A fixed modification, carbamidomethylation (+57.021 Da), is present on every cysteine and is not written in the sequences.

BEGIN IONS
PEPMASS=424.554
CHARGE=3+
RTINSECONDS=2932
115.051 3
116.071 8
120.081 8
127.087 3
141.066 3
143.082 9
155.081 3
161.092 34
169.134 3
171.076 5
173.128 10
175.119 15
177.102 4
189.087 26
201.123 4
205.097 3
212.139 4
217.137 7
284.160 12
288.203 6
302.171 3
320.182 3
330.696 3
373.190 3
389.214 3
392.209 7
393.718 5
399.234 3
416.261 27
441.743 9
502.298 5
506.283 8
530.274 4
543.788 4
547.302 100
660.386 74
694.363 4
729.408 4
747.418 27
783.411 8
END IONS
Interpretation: GGAGFVGSHLVDR
Assignment confidence: 90%
Monoisotopic mass: 1270.6418 Da
Share of listed intensity explained: 14%
Bond coverage: 8 of 12
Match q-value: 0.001
From protein: UDP-glucuronate decarboxylase (A0A0F7SHV6)
Location: 95-107
Organism: Phaffia rhodozyma
Neutral mass: 1270.640 Da
Peptide ends: one end was not made by the enzyme
Residues the ladder does not order: G4-F5, G7-S8, V11-D12
Peak assignments:
| m/z | ion |
|---|---|
| 115.051 | b2 |
| 120.081 | immonium F |
| 175.119 | y1 |
| 320.182 | y5 2+ |
| 389.214 | y3 |
| 392.209 | y7 2+ |
| 441.743 | y8 2+ |
| 502.298 | y4 |
| 543.788 | y10 2+ |
| 783.411 | y7 |

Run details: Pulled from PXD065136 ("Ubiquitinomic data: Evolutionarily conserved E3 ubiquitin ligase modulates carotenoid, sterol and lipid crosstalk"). The analysed material came from Phaffia rhodozyma. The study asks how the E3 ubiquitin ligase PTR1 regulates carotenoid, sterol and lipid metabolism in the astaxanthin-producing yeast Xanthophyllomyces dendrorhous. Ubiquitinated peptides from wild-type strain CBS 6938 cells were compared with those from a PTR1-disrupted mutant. The sample: strain: CBS 6938; genotype: wild type; material: cells; time: 12 h culture; extract: K-ε-GG ubiquitin remnant peptide enrichment. Digestion was done with trypsin. The measurements used Q Exactive HF-X as the mass spectrometer and HCD for fragmentation.